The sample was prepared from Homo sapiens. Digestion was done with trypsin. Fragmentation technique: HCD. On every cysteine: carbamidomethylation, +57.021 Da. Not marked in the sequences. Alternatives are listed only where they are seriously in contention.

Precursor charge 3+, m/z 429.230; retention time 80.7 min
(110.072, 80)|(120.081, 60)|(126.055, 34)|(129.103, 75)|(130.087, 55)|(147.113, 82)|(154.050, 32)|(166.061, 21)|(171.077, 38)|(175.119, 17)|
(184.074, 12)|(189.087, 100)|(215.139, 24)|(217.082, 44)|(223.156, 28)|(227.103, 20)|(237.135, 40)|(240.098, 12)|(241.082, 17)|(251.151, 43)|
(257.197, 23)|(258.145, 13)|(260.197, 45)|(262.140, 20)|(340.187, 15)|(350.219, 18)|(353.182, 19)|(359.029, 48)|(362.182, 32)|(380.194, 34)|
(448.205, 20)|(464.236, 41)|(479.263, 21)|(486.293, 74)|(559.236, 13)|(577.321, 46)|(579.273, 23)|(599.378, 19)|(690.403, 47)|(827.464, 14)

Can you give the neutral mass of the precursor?
It is 1284.668 Da, since (m/z − 1.00728) × 3 gives that value.

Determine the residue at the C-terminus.
Residue: lysine (K).

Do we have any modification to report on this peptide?
No reportable modification.

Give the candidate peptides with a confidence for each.
SEELHIITSEK
Confidence: high, 90%
Lower-ranked matches: none in contention

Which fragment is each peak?
189.09  a2
147.11  y1
110.07  immonium H
129.10  y1-18
130.09  y1-17
690.40  y6
577.32  y5
217.08  b2
464.24  y4
380.19  int. ELH
362.18  int. ELH-18
827.46  y7
258.15  y2-18

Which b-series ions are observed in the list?
b2.

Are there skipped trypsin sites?
Zero missed sites.